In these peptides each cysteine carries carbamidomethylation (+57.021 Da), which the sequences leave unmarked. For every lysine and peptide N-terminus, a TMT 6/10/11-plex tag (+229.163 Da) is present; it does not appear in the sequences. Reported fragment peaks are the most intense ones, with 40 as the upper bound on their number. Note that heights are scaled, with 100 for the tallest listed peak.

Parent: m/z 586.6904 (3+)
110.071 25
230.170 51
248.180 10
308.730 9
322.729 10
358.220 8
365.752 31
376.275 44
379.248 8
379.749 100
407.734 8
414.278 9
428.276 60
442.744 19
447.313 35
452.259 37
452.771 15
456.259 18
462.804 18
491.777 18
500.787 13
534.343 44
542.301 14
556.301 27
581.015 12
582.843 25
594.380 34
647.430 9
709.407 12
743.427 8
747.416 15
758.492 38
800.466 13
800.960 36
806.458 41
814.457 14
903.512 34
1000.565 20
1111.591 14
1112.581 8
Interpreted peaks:
m/z 376.275: y1
m/z 447.313: y2
m/z 594.380: y3
m/z 709.407: y4
m/z 806.458: y5
m/z 903.512: y6
m/z 452.259: y6 2+
m/z 1000.565: y7
m/z 500.787: y7 2+
m/z 322.729: b2 2+
m/z 758.492: b3
m/z 379.749: b3 2+
m/z 428.276: b4 2+
m/z 582.843: b7 2+
m/z 491.777: y7-H2O 2+
m/z 581.015: precursor-NH3 3+
m/z 230.170: tag ion
Peptide: GKNPPPDFAK
ID confidence: almost certain, 99%
Molecular formula: C73[13C]12H135N16[15N]3O20; Calculated monoisotopic mass: 1757.0444 Da; Precursor error: +2.8 ppm; Intensity explained: 60%; Taxon: Gallus gallus; Neutral mass: 1757.049 Da; Order not shown by the fragments: G1-K2

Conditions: The specimen is from Gallus gallus. Bursa ground in liquid nitrogen, TCA/acetone precipitation, SDS lysis, trypsin digestion, TMT labelling and pooling, high-pH reversed-phase fractionation into 6 fractions; nanoLC (EASY-nLC 1000) Q Exactive Plus DDA. Experimental condition: strain: specific-pathogen-free chicken; material: bursa of Fabricius; fraction: 8. The digest was prepared with trypsin. Spectra were recorded on Q Exactive Plus using HCD fragmentation.